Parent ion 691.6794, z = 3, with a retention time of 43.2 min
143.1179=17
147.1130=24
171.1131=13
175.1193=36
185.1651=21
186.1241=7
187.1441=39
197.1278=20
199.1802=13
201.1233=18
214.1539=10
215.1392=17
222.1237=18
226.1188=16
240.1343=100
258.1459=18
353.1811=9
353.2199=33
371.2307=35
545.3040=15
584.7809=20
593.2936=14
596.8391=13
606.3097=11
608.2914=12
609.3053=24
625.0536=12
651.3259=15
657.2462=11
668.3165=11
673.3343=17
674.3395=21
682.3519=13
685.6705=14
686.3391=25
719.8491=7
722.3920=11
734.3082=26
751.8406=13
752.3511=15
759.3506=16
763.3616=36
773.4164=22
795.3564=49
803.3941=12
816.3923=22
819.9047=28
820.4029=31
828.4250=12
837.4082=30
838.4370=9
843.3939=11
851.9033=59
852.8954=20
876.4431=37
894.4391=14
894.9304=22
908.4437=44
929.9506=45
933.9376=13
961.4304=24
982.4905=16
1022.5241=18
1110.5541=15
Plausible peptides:
- EKILSSDDYGKDLTSVM[+15.9949]R, very high
Modified residues: oxidation on M17 | Elemental formula: C87H145N23O33S | Precursor error: +3.3 ppm | Intensity explained: 59% | Backbone bonds with an ion: 12 of 17 | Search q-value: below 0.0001 | Order not shown by the fragments: E1-K2, S6-D7, G10-K11, T14-V16
Fragment assignments:
143.1179=17 "unknown"
147.1130=24 "unknown"
171.1131=13 "unknown"
175.1193=36 "y(1)"
185.1651=21 "unknown"
186.1241=7 "int GK"
187.1441=39 "int LT-28"
197.1278=20 "int LT-18"
199.1802=13 "unknown"
201.1233=18 "int LS"
214.1539=10 "unknown"
215.1392=17 "int LT"
222.1237=18 "unknown"
226.1188=16 "unknown"
240.1343=100 "b(2)-18"
258.1459=18 "b(2)"
353.1811=9 "y(6)-17^2"
353.2199=33 "b(3)-18"
371.2307=35 "b(3)"
545.3040=15 "y(5)-64"
584.7809=20 "y(10)-17^2"
593.2936=14 "y(10)^2"
596.8391=13 "unknown"
606.3097=11 "unknown"
608.2914=12 "unknown"
609.3053=24 "y(5)"
625.0536=12 "unknown"
651.3259=15 "unknown"
657.2462=11 "unknown"
668.3165=11 "unknown"
673.3343=17 "unknown"
674.3395=21 "unknown"
682.3519=13 "unknown"
685.6705=14 "precursor-18^3"
686.3391=25 "unknown"
719.8491=7 "y(13)-64^2"
722.3920=11 "y(6)"
734.3082=26 "unknown"
751.8406=13 "y(13)^2"
752.3511=15 "unknown"
759.3506=16 "unknown"
763.3616=36 "y(14)-64^2"
773.4164=22 "b(7)"
795.3564=49 "y(14)^2"
803.3941=12 "unknown"
816.3923=22 "unknown"
819.9047=28 "y(15)-64^2"
820.4029=31 "y(7)-17"
828.4250=12 "unknown"
837.4082=30 "y(7)"
838.4370=9 "unknown"
843.3939=11 "y(15)-17^2"
851.9033=59 "y(15)^2"
852.8954=20 "unknown"
876.4431=37 "b(16)^2"
894.4391=14 "unknown"
894.9304=22 "unknown"
908.4437=44 "y(16)^2"
929.9506=45 "unknown"
933.9376=13 "unknown"
961.4304=24 "unknown"
982.4905=16 "unknown"
1022.5241=18 "y(9)"
1110.5541=15 "unknown"

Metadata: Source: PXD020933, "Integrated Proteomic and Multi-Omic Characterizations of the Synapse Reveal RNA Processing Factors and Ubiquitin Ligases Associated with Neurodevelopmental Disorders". The study's record names Homo sapiens and Mus musculus. Conditions of this sample: strain: hiPSC-derived induced neurons; material: induced neurons; time: 3 weeks; extract: postsynaptic density fraction. Enzyme used for proteolysis: trypsin. MS/MS on Q Exactive, fragmentation by HCD.